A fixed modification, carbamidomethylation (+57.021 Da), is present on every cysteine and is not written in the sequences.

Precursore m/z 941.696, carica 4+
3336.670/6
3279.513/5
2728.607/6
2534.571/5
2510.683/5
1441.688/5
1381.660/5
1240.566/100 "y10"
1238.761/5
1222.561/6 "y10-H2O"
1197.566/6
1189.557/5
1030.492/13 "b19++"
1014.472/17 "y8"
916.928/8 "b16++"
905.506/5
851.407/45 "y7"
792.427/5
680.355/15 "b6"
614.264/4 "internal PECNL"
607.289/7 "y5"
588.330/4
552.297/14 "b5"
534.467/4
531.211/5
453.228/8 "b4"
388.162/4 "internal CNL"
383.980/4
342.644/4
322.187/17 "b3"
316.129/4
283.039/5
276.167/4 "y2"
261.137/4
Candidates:
  AHLMVQPLGFHTPECNLGGYTSLPEYPFAMETR (prob. 0.90)
Mods: only the fixed ones | Formula: C169H251N43O49S3 | Calculated monoisotopic mass: 3762.7633 Da | Intensity explained: 73% | Backbone bonds with an ion: 11 of 32 | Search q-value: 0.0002 | Observed mass: 3762.755 Da | Residues whose order the peaks leave open: A1-L3, P7-N16, L17-G19, Y20-L23, P24-E25, P27-F28, A29-E31, T32-R33

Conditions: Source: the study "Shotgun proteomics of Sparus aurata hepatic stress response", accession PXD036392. This one is from Sparus aurata. Recorded for this sample: material: liver; trial: net handling; time: 45 days. The peptides come from proteins digested with trypsin. MS instrument: Q Exactive.